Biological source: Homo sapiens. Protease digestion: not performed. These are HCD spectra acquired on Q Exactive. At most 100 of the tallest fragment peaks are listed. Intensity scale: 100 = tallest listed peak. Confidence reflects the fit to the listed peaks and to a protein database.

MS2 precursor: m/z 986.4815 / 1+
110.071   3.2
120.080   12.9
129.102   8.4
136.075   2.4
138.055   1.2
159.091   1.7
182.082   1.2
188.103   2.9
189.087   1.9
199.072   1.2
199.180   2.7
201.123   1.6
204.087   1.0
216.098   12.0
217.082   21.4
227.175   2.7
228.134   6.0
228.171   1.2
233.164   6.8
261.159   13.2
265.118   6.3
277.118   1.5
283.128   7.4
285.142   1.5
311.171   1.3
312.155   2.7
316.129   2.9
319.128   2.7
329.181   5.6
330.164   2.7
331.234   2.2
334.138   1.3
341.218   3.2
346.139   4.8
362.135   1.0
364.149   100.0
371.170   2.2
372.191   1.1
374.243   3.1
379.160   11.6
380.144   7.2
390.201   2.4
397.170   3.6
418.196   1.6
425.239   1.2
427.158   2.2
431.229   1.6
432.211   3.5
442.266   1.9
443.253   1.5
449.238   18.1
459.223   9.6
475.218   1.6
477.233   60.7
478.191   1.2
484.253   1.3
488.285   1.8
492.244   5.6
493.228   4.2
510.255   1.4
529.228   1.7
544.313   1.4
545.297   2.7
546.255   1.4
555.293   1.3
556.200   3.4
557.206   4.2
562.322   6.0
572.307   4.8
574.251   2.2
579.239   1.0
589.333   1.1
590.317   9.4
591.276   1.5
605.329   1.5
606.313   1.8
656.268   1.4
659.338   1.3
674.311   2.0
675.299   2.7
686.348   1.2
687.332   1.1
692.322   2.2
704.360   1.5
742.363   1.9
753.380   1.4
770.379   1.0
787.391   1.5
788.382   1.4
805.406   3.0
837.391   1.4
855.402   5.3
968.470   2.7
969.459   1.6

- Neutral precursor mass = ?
  Take the m/z, subtract 1.00728, multiply what remains by 1, and you get 985.474 Da.

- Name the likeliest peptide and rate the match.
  {"SEFLINTY": "99%"}

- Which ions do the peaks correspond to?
  120.080 imm. F
136.075 imm. Y
182.082 y1
188.103 internal NT-CO
189.087 a2
199.180 internal LI-CO
216.098 internal NT
217.082 b2
227.175 internal LI
228.134 internal IN
233.164 internal FL-CO
261.159 internal FL
265.118 y2-H2O
277.118 internal EF
283.128 y2
311.171 internal INT-H2O
329.181 internal INT
341.218 internal LIN
364.149 b3
372.191 internal EFL-H2O
374.243 internal FLI
379.160 y3-H2O
390.201 internal EFL
397.170 y3
442.266 internal LINT
449.238 a4
459.223 b4-H2O
477.233 b4
488.285 internal FLIN
492.244 y4-H2O
493.228 y4-NH3
510.255 y4
562.322 a5
572.307 b5-H2O
590.317 b5
605.329 y5-H2O
606.313 y5-NH3
686.348 b6-H2O
687.332 b6-NH3
704.360 b6
753.380 y6-NH3
787.391 b7-H2O
788.382 b7-NH3
805.406 b7
968.470 parent-H2O
969.459 parent-NH3